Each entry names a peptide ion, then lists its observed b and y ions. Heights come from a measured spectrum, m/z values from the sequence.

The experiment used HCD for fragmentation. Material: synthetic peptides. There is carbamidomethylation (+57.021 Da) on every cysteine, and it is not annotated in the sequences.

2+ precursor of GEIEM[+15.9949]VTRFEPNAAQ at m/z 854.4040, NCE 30
peak_mz 147.076, h 70, id y1;
peak_mz 187.071, h 10, id b2;
peak_mz 218.114, h 44, id y2;
peak_mz 289.151, h 9, id y3;
peak_mz 300.155, h 11, id b3;
peak_mz 403.194, h 3, id y4;
peak_mz 429.198, h 6, id b4;
peak_mz 466.729, h 4, id b8++;
peak_mz 466.733, h 4, id y8++;
peak_mz 500.246, h 84, id y5;
peak_mz 540.263, h 2, id b9++;
peak_mz 576.233, h 5, id b5;
peak_mz 604.784, h 6, id b10++;
peak_mz 629.289, h 3, id y6;
peak_mz 653.311, h 7, id b11++;
peak_mz 675.302, h 5, id b6;
peak_mz 710.332, h 5, id b12++;
peak_mz 745.851, h 22, id b13++;
peak_mz 776.349, h 3, id b7;
peak_mz 776.357, h 3, id y7;
peak_mz 781.369, h 8, id b14++;
peak_mz 932.451, h 25, id b8;
peak_mz 932.458, h 25, id y8;
peak_mz 1033.506, h 17, id y9;
peak_mz 1079.519, h 12, id b9;
peak_mz 1132.575, h 8, id y10;
peak_mz 1208.562, h 100, id b10;
peak_mz 1279.610, h 7, id y11;
peak_mz 1305.614, h 1, id b11;
peak_mz 1408.653, h 4, id y12;
peak_mz 1419.657, h 8, id b12;
peak_mz 1490.694, h 11, id b13;
peak_mz 1561.732, h 11, id b14

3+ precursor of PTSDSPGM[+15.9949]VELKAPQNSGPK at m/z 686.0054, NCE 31
peak_mz 147.113, h 3, id y1;
peak_mz 199.108, h 57, id b2;
peak_mz 244.166, h 16, id y2;
peak_mz 286.140, h 6, id b3;
peak_mz 301.187, h 10, id y3;
peak_mz 364.190, h 8, id y7++;
peak_mz 388.219, h 9, id y4;
peak_mz 399.709, h 3, id y8++;
peak_mz 401.167, h 22, id b4;
peak_mz 463.756, h 8, id y9++;
peak_mz 488.199, h 15, id b5;
peak_mz 502.262, h 6, id y5;
peak_mz 520.298, h 9, id y10++;
peak_mz 584.820, h 1, id y11++;
peak_mz 630.321, h 4, id y6;
peak_mz 634.354, h 3, id y12++;
peak_mz 642.273, h 7, id b7;
peak_mz 665.321, h 19, id b13++;
peak_mz 707.872, h 5, id y13++;
peak_mz 727.373, h 100, id y7;
peak_mz 736.382, h 9, id y14++;
peak_mz 784.909, h 79, id y15++;
peak_mz 789.308, h 11, id b8;
peak_mz 798.410, h 73, id y8;
peak_mz 828.425, h 46, id y16++;
peak_mz 885.938, h 22, id y17++;
peak_mz 926.505, h 31, id y9;
peak_mz 929.454, h 85, id y18++;
peak_mz 979.978, h 61, id y19++;
peak_mz 1017.419, h 9, id b10;
peak_mz 1039.589, h 18, id y10;
peak_mz 1130.503, h 5, id b11;
peak_mz 1168.632, h 14, id y11;
peak_mz 1267.700, h 6, id y12

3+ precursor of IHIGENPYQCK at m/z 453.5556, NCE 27
peak_mz 147.113, h 6, id y1;
peak_mz 251.150, h 34, id b2;
peak_mz 275.653, h 2, id b5++;
peak_mz 307.143, h 17, id y2;
peak_mz 332.674, h 4, id b6++;
peak_mz 348.163, h 100, id y5++;
peak_mz 364.234, h 19, id b3;
peak_mz 381.201, h 3, id b7++;
peak_mz 405.184, h 1, id y6++;
peak_mz 421.256, h 8, id b4;
peak_mz 435.202, h 27, id y3;
peak_mz 550.298, h 27, id b5;
peak_mz 598.265, h 52, id y4;
peak_mz 664.341, h 55, id b6;
peak_mz 695.318, h 44, id y5;
peak_mz 761.394, h 1, id b7

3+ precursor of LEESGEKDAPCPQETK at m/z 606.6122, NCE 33
peak_mz 147.113, h 14, id y1;
peak_mz 243.134, h 81, id b2;
peak_mz 248.160, h 24, id y2;
peak_mz 301.661, h 9, id y5++;
peak_mz 372.177, h 7, id b3;
peak_mz 377.203, h 9, id y3;
peak_mz 430.203, h 27, id y7++;
peak_mz 444.701, h 4, id b8++;
peak_mz 505.262, h 5, id y4;
peak_mz 587.282, h 12, id y10++;
peak_mz 602.314, h 88, id y5;
peak_mz 651.803, h 5, id y11++;
peak_mz 680.314, h 13, id y12++;
peak_mz 723.830, h 49, id y13++;
peak_mz 762.345, h 14, id y6;
peak_mz 788.351, h 100, id y14++;
peak_mz 852.873, h 45, id y15++;
peak_mz 859.398, h 64, id y7;
peak_mz 888.395, h 4, id b8;
peak_mz 930.435, h 26, id y8;
peak_mz 959.432, h 11, id b9;
peak_mz 1045.462, h 22, id y9;
peak_mz 1173.557, h 6, id y10

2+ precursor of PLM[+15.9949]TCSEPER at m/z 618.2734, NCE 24
peak_mz 175.119, h 27, id y1;
peak_mz 211.144, h 67, id b2;
peak_mz 358.180, h 68, id b3;
peak_mz 401.214, h 53, id y3;
peak_mz 513.205, h 39, id y8++;
peak_mz 530.257, h 11, id y4;
peak_mz 569.747, h 41, id y9++;
peak_mz 617.289, h 43, id y5;
peak_mz 619.258, h 45, id b5;
peak_mz 777.320, h 36, id y6;
peak_mz 835.332, h 26, id b7;
peak_mz 878.367, h 90, id y7;
peak_mz 1025.403, h 100, id y8;
peak_mz 1138.487, h 21, id y9

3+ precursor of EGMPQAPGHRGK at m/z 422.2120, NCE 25
peak_mz 147.113, h 2, id y1;
peak_mz 187.071, h 4, id b2;
peak_mz 249.151, h 1, id y4++;
peak_mz 277.662, h 1, id y5++;
peak_mz 318.112, h 1, id b3;
peak_mz 326.188, h 9, id y6++;
peak_mz 361.706, h 11, id y7++;
peak_mz 425.736, h 6, id y8++;
peak_mz 474.262, h 100, id y9++;
peak_mz 539.782, h 5, id y10++;
peak_mz 554.316, h 2, id y5;
peak_mz 568.293, h 3, id y11++;
peak_mz 651.369, h 14, id y6;
peak_mz 722.406, h 8, id y7;
peak_mz 850.464, h 1, id y8

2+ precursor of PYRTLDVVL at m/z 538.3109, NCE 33
peak_mz 132.102, h 16, id y1;
peak_mz 231.170, h 13, id y2;
peak_mz 261.123, h 1, id b2;
peak_mz 316.182, h 2, id b5++;
peak_mz 373.695, h 49, id b6++;
peak_mz 417.224, h 2, id b3;
peak_mz 423.229, h 11, id b7++;
peak_mz 472.764, h 1, id b8++;
peak_mz 518.272, h 1, id b4;
peak_mz 631.356, h 2, id b5;
peak_mz 746.383, h 100, id b6;
peak_mz 815.499, h 2, id y7;
peak_mz 845.452, h 100, id b7;
peak_mz 944.520, h 21, id b8;
peak_mz 978.562, h 2, id y8

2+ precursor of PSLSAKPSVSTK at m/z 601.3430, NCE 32
peak_mz 147.113, h 20, id y1;
peak_mz 185.092, h 48, id b2;
peak_mz 248.160, h 15, id y2;
peak_mz 298.176, h 16, id b3;
peak_mz 335.193, h 20, id y3;
peak_mz 373.724, h 1, id y7++;
peak_mz 385.208, h 12, id b4;
peak_mz 409.243, h 1, id y8++;
peak_mz 434.261, h 5, id y4;
peak_mz 452.759, h 14, id y9++;
peak_mz 456.245, h 11, id b5;
peak_mz 477.766, h 1, id b10++;
peak_mz 509.301, h 37, id y10++;
peak_mz 521.293, h 4, id y5;
peak_mz 528.290, h 1, id b11++;
peak_mz 552.817, h 53, id y11++;
peak_mz 584.340, h 18, id b6;
peak_mz 618.346, h 100, id y6;
peak_mz 746.441, h 28, id y7;
peak_mz 768.425, h 1, id b8;
peak_mz 817.478, h 28, id y8;
peak_mz 867.493, h 6, id b9;
peak_mz 904.510, h 75, id y9;
peak_mz 954.525, h 7, id b10;
peak_mz 1017.594, h 27, id y10;
peak_mz 1055.573, h 5, id b11;
peak_mz 1104.626, h 25, id y11

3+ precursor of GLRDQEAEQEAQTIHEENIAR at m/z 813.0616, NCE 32
peak_mz 175.119, h 19, id y1;
peak_mz 246.156, h 8, id y2;
peak_mz 327.214, h 2, id b3;
peak_mz 359.240, h 3, id y3;
peak_mz 385.693, h 3, id b7++;
peak_mz 434.717, h 64, id y7++;
peak_mz 442.241, h 6, id b4;
peak_mz 450.215, h 8, id b8++;
peak_mz 473.283, h 15, id y4;
peak_mz 491.259, h 10, id y8++;
peak_mz 514.244, h 13, id b9++;
peak_mz 541.783, h 11, id y9++;
peak_mz 578.765, h 24, id b10++;
peak_mz 602.326, h 23, id y5;
peak_mz 605.812, h 3, id y10++;
peak_mz 614.284, h 12, id b11++;
peak_mz 641.331, h 15, id y11++;
peak_mz 678.313, h 2, id b12++;
peak_mz 699.342, h 23, id b6;
peak_mz 705.852, h 3, id y12++;
peak_mz 728.837, h 10, id b13++;
peak_mz 731.368, h 58, id y6;
peak_mz 769.882, h 2, id y13++;
peak_mz 770.379, h 27, id b7;
peak_mz 834.403, h 2, id y14++;
peak_mz 853.908, h 7, id b15++;
peak_mz 868.427, h 100, id y7;
peak_mz 899.422, h 42, id b8;
peak_mz 918.430, h 10, id b16++;
peak_mz 981.511, h 35, id y8;
peak_mz 982.951, h 7, id b17++;
peak_mz 1027.480, h 21, id b9;
peak_mz 1039.972, h 10, id b18++;
peak_mz 1082.559, h 40, id y9;
peak_mz 1096.514, h 4, id b19++;
peak_mz 1132.033, h 3, id b20++;
peak_mz 1156.523, h 25, id b10;
peak_mz 1210.617, h 22, id y10;
peak_mz 1227.560, h 24, id b11;
peak_mz 1281.655, h 11, id y11;
peak_mz 1355.619, h 11, id b12;
peak_mz 1410.697, h 3, id y12;
peak_mz 1456.666, h 8, id b13;
peak_mz 1569.750, h 8, id b14

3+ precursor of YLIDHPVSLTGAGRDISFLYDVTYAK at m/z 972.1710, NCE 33
peak_mz 147.113, h 20, id y1;
peak_mz 218.150, h 33, id y2;
peak_mz 277.155, h 37, id b2;
peak_mz 381.213, h 30, id y3;
peak_mz 390.239, h 2, id b3;
peak_mz 482.261, h 27, id y4;
peak_mz 505.266, h 8, id b4;
peak_mz 581.329, h 17, id y5;
peak_mz 642.325, h 33, id b5;
peak_mz 696.356, h 8, id y6;
peak_mz 739.377, h 3, id b6;
peak_mz 798.412, h 15, id b15++;
peak_mz 838.446, h 7, id b7;
peak_mz 854.954, h 3, id b16++;
peak_mz 859.420, h 7, id y7;
peak_mz 898.471, h 10, id b17++;
peak_mz 925.478, h 2, id b8;
peak_mz 938.976, h 3, id y17++;
peak_mz 972.504, h 100, id y8;
peak_mz 995.518, h 3, id y18++;
peak_mz 1028.547, h 19, id b19++;
peak_mz 1039.034, h 10, id y19++;
peak_mz 1088.568, h 3, id y20++;
peak_mz 1110.078, h 5, id b20++;
peak_mz 1137.094, h 52, id y21++;
peak_mz 1167.592, h 23, id b21++;
peak_mz 1205.624, h 9, id y22++;
peak_mz 1206.604, h 8, id y10;
peak_mz 1217.126, h 4, id b22++;
peak_mz 1263.137, h 4, id y23++;
peak_mz 1267.650, h 5, id b23++;
peak_mz 1267.668, h 5, id b12;
peak_mz 1319.679, h 4, id y24++;
peak_mz 1319.688, h 4, id y11

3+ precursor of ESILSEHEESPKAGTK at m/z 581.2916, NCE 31
peak_mz 147.113, h 5, id y1;
peak_mz 217.082, h 9, id b2;
peak_mz 248.160, h 1, id y2;
peak_mz 301.187, h 4, id y6++;
peak_mz 305.182, h 3, id y3;
peak_mz 330.166, h 5, id b3;
peak_mz 344.703, h 3, id y7++;
peak_mz 376.219, h 5, id y4;
peak_mz 409.224, h 1, id y8++;
peak_mz 473.746, h 1, id y9++;
peak_mz 504.314, h 1, id y5;
peak_mz 542.275, h 28, id y10++;
peak_mz 601.367, h 8, id y6;
peak_mz 606.796, h 13, id y11++;
peak_mz 650.312, h 100, id y12++;
peak_mz 688.399, h 5, id y7;
peak_mz 706.854, h 72, id y13++;
peak_mz 763.396, h 21, id y14++;
peak_mz 798.381, h 2, id b15++;
peak_mz 806.912, h 8, id y15++;
peak_mz 817.441, h 6, id y8;
peak_mz 925.426, h 1, id b8;
peak_mz 946.484, h 8, id y9;
peak_mz 1083.543, h 2, id y10;
peak_mz 1299.618, h 1, id y12